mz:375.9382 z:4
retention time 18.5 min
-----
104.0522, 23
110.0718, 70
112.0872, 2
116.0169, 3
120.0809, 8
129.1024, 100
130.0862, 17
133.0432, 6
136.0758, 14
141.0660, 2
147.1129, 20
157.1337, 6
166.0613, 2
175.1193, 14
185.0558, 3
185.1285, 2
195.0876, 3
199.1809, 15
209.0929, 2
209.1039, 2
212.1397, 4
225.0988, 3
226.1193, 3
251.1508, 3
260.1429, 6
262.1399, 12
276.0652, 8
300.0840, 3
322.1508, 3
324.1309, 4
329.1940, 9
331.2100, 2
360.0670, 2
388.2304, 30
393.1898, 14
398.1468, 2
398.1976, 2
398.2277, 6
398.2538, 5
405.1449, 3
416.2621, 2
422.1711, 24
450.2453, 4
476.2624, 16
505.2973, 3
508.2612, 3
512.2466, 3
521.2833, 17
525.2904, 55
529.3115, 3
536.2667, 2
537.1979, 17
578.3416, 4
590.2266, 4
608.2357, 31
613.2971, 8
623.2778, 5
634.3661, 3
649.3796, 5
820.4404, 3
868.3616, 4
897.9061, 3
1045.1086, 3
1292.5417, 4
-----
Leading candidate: MKKPSHAIADC(cam)DK [0.99]
Mods: carbamidomethylation on C11; Formula: C62H105N19O20S2; Calculated monoisotopic mass: 1499.7225 Da; Precursor mass error: +0.8 ppm; Bond coverage: 7 of 12; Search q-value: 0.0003; Species: Schistosoma mansoni; Residues the ladder does not order: M1-K2, P4-I8
Identified fragments:
129.1024 y(1)-H2O
110.0718 imm. H
608.2357 y(5)
422.1711 y(3)
104.0522 imm. M
147.1129 y(1)
537.1979 y(4)
130.0862 b(3)³⁺
393.1898 internal PSHA
262.1399 y(2)
133.0432 imm. C(cam)
260.1429 b(2)
450.2453 internal KPSH
590.2266 y(5)-H2O
322.1508 internal PSH
405.1449 y(3)-NH3

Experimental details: Sample origin: Schistosoma mansoni. The sample: material: esophageal fragment; time: adult, 45 days after mouse infection. Protease for the digest: trypsin.